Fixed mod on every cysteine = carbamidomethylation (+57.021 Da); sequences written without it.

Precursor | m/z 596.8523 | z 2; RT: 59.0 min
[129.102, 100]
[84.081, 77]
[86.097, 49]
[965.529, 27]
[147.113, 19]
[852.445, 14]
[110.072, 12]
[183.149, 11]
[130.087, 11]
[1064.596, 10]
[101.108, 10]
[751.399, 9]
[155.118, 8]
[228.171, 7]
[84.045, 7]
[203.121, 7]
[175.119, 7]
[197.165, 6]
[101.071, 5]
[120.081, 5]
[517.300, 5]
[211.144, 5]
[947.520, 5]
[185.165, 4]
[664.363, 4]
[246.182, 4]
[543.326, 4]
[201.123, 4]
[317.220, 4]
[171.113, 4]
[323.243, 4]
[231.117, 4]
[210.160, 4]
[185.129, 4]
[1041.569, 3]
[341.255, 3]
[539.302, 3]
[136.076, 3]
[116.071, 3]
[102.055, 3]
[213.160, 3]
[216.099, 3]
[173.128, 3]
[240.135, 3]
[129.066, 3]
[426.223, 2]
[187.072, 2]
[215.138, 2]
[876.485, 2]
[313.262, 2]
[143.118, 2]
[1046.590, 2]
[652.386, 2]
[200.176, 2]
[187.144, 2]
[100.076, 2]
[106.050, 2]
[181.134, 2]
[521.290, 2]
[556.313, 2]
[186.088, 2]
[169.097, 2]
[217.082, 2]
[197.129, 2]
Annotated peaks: [(147.11, "y1 +K"), (517.30, "y5"), (664.36, "y6 +F"), (751.40, "y7 +S"), (852.45, "y8 +T"), (965.53, "y9 +L"), (1064.60, "y10 +V"), (228.17, "b2 +KV"), (341.26, "b3 +L"), (1046.59, "b10"), (129.10, "y1-H2O"), (130.09, "y1-NH3"), (947.52, "y9-H2O"), (210.16, "b2-H2O"), (211.14, "b2-NH3"), (323.24, "b3-H2O"), (101.11, "a1"), (200.18, "a2"), (313.26, "a3"), (84.05, "imm E-H2O"), (84.08, "imm K-NH3"), (86.10, "imm L/I"), (102.06, "imm E"), (120.08, "imm F")]
Candidates, best first:
1. KVLTSFGEAIK (prob. 99%)
Formula: C55H93N13O16
Theoretical neutral mass: 1191.6863 Da
Precursor mass error: +3.1 ppm
Matched intensity: 72%
Bonds covered: 7 of 10
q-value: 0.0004
Protein's organism: Taeniopygia guttata
Observed mass: 1191.690 Da

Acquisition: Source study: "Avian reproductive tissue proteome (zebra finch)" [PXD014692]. The sample is from Taeniopygia guttata. Conditions of this sample: run type: fraction series; extract: RIPA buffer protein extract, SDS-PAGE in-gel tryptic digest. Digestion was done with trypsin. Spectra from Q Exactive, fragmentation method HCD.